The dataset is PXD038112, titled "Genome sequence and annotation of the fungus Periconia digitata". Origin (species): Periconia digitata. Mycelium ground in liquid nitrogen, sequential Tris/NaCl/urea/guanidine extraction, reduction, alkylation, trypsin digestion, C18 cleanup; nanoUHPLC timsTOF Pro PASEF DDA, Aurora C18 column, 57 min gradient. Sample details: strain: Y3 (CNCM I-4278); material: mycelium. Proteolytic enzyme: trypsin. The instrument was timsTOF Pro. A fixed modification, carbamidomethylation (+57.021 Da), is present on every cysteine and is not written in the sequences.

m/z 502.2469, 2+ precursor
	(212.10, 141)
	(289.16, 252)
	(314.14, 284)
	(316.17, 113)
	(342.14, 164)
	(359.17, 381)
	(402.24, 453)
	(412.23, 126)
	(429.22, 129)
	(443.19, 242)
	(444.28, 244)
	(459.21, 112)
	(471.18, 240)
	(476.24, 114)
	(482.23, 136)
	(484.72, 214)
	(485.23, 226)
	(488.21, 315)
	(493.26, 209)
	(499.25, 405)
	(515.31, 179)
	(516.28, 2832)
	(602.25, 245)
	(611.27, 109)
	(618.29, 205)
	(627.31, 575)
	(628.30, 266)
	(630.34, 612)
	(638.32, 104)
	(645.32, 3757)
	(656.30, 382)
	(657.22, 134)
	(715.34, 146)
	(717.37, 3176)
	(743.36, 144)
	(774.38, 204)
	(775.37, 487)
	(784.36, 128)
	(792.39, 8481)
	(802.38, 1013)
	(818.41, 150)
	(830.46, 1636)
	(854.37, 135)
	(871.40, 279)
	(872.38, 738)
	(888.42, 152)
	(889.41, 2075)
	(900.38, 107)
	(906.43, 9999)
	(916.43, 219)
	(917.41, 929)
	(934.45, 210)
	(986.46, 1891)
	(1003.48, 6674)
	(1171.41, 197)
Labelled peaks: 289.16 [y2 +NR]; 402.24 [y3 +L]; 516.28 [y4 +N]; 645.32 [y5 +E]; 792.39 [y6 +F]; 906.43 [y7 +N]; 212.10 [b2 +PN]; 359.17 [b3 +F]; 488.21 [b4 +E]; 602.25 [b5 +N]; 715.34 [b6 +L]; 499.25 [y4-NH3]; 627.31 [y5-H2O]; 628.30 [y5-NH3]; 774.38 [y6-H2O]; 775.37 [y6-NH3]; 888.42 [y7-H2O]; 889.41 [y7-NH3]; 342.14 [b3-NH3]; 471.18 [b4-NH3]; 1003.48 [parent]
Suggested sequence: PNFENLNR (0.99)
Chemical formula: C43H66N14O14
Monoisotopic mass: 1002.4883 Da
Error: -9.0 ppm
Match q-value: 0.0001
Protein: Tubulin alpha chain (PDIGIT_LOCUS4199, A0A9W4XSH8)